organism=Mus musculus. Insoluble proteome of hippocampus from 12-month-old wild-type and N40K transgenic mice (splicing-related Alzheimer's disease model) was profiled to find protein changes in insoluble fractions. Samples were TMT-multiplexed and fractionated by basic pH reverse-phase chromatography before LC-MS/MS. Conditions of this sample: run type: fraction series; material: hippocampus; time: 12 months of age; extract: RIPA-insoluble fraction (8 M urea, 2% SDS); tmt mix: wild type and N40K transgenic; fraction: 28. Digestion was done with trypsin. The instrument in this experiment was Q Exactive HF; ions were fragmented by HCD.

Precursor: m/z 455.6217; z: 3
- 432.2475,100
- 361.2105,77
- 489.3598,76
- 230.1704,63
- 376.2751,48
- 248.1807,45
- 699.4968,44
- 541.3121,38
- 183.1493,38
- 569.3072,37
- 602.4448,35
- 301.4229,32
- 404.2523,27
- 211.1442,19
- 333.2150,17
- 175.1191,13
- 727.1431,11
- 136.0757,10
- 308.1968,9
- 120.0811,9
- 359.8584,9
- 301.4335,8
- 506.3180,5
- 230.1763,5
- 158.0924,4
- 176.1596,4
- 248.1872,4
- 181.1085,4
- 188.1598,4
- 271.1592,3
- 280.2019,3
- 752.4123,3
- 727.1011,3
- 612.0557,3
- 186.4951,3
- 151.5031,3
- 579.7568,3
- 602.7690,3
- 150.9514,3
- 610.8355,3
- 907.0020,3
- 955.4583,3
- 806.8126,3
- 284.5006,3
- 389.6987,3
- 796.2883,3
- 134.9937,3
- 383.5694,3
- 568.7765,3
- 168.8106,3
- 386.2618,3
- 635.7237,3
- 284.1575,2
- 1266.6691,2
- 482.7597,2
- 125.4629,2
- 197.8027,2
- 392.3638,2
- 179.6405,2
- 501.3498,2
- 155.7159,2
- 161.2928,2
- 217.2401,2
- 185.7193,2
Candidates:
1. [TMT6plex]-MAHPPLLK[TMT6plex]: confident, 99%
Mods: a TMT 6/10/11-plex tag on the N-terminus and a TMT 6/10/11-plex tag on K8 | Calculated mass: 1363.8416 Da | Mass error: +1.3 ppm | Intensity explained: 71% | Cleavages seen: 7 of 7 | From protein: Serine-rich coiled-coil domain-containing protein 2 (Ccser2, Q3UHI0) | Position in protein: 316-323 | Protein's organism: Mus musculus | Residues whose order the peaks leave open: none
Annotated peaks: 376.2751 y1, 489.3598 y2, 602.4448 y3, 699.4968 y4, 361.2105 b1, 432.2475 b2, 569.3072 b3, 333.2150 a1, 404.2523 a2, 541.3121 a3, 183.1493 internal-PL-CO, 211.1442 internal-PL, 308.1968 internal-PPL, 230.1704 whole tag